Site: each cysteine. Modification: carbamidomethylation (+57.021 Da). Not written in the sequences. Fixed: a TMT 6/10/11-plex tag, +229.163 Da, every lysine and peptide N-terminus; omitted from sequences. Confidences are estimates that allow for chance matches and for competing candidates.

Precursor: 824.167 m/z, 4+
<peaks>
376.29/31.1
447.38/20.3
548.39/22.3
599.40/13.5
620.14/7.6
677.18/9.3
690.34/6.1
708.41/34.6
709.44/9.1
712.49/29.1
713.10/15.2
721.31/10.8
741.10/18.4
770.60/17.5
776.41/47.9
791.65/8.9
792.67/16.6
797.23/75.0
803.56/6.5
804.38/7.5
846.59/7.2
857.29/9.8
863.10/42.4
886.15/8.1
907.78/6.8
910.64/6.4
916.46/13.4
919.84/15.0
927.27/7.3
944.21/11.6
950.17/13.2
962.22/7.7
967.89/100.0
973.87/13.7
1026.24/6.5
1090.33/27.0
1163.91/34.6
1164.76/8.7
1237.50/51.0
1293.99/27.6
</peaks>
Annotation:
y1 +K: 376.29
y2 +A: 447.38
y3 +T: 548.39
y4 +C: 708.41
y14^2+: 907.78
b10^2+: 620.14
b11^2+ +N: 677.18
b12^2+ +A: 712.49
b13^2+ +G: 741.10
b15^2+ +PN: 846.59
b19^2+: 1026.24
b20^2+ +Q: 1090.33
b21^2+ +F: 1163.91
b22^2+ +F: 1237.50
b23^2+ +I: 1293.99
y4-H2O: 690.34
y5-H2O: 803.56
y5-NH3: 804.38
y4 13C: 709.44
Sequence: HTGPGILS[+27.9949]M[+15.9949]ANAGPNTNGSQFFICTAK (prob. 0.80) or HT[+27.9949]GPGILSM[+15.9949]ANAGPNTNGSQFFICTAK (prob. 0.05)
Protein: Peptidyl-prolyl cis-trans isomerase A (PPIA, P62937); Precursor neutral mass: 3292.639 Da

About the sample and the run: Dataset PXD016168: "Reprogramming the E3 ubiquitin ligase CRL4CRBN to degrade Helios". The biological material was derived from Homo sapiens. Urea lysis, reduction/alkylation, methanol/chloroform precipitation, LysC/trypsin digestion, TMT 11-plex labelling, high-pH reversed-phase fractionation into 24 pooled fractions; nanoLC 190 min gradient on Orbitrap Fusion Lumos. Sample details: run type: fraction series; strain: Jurkat; material: cells; health: T-cell acute lymphoblastic leukemia cell line; time: 4 hours; tmt channels: vehicle (DMSO) x3, ALV1 1 µM, ALV2 1 µM; fraction: 17. Proteolysis was carried out with trypsin. MS/MS on Orbitrap Fusion Lumos, fragmentation by CID. Fragment m/z values are accurate only to about 0.5.